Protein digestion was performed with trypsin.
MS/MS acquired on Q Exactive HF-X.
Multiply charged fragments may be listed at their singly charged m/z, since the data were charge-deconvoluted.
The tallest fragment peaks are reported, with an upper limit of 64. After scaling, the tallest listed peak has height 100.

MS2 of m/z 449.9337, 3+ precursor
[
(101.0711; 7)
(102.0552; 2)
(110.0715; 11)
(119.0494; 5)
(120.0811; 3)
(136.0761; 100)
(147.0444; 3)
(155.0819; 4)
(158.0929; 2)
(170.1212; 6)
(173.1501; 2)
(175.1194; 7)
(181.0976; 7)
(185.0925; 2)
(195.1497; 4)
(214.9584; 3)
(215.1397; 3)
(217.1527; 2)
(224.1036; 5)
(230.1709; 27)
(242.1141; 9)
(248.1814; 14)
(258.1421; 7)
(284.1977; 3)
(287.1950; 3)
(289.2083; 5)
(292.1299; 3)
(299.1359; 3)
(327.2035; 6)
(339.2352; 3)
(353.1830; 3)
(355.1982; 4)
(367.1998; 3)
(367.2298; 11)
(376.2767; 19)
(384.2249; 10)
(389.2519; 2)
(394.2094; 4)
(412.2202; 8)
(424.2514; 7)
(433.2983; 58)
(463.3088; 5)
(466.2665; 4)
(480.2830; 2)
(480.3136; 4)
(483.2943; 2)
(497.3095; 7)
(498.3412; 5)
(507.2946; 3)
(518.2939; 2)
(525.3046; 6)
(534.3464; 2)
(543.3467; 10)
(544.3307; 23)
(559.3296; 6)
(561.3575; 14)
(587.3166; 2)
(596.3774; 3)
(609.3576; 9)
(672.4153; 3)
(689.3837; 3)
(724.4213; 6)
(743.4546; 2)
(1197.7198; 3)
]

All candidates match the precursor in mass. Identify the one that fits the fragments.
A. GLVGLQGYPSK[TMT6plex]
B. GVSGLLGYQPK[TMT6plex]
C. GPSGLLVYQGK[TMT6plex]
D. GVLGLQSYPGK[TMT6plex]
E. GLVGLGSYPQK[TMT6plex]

Final answer: C, GPSGLLVYQGK[TMT6plex]. Per candidate, the matched b and y ions number 3 for A, 1 for B, 10 for C, 4 for D and 3 for E.

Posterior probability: 0.99
Peak labels: y1+ (376.2767); y2+ (433.2983); y2++ (217.1527); y3+ (561.3575); y4+ (724.4213); b2+ (155.0819); b3+ (242.1141); b4+ (299.1359); b5+ (412.2202); b6+ (525.3046); y3-H2O+ (543.3467); y3-NH3+ (544.3307); b3-H2O+ (224.1036); b5-H2O+ (394.2094); b6-H2O+ (507.2946); a5+ (384.2249); a6+ (497.3095); int(PS) (185.0925); int(GLL) (284.1977); int(YQ) (292.1299); int(PSGL) (355.1982); imm(Q) (101.0711); imm(Y) (136.0761); whole tag (230.1709)